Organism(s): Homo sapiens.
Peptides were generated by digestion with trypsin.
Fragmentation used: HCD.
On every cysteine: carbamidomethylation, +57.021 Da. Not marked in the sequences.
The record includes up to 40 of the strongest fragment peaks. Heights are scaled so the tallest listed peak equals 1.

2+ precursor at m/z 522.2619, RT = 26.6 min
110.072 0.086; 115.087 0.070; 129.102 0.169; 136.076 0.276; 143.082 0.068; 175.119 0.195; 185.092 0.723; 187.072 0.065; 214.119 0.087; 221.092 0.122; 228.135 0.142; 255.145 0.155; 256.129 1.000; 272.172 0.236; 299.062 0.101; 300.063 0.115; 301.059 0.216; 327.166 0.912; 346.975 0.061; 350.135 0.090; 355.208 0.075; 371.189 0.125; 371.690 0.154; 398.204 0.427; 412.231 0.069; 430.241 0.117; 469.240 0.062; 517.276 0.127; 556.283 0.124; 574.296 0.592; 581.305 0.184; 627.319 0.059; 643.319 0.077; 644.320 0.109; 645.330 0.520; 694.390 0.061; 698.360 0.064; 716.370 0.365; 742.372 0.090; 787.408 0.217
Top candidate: (carb)-AAAAAAGSGTPR [fairly high]
Mods: carbamylation on the N-terminus
Chemical formula: C41H70N16O16
Calculated mass: 1042.5156 Da
Error: -6.1 ppm
Matched intensity: 47%
Bonds covered: 8 of 11
Protein match: DNA polymerase epsilon subunit 4 (POLE4, Q9NR33)
Location: 2-13
Residues whose order the peaks leave open: A1-A3, G9-T10
Assigned peaks:
y_1 +R	175.119
y_2 +P	272.172
y_4 +GT	430.241
y_5 +S	517.276
y_6 +G	574.296
y_7 +A	645.330
y_8 +A	716.370
y_9 +A	787.408
y_2-17	255.145
y_3-18	355.208
y_4-18	412.231
y_6-18	556.283
y_7-18	627.319
y_8-18	698.360
int(AAA)	214.119
int(GTP)	256.129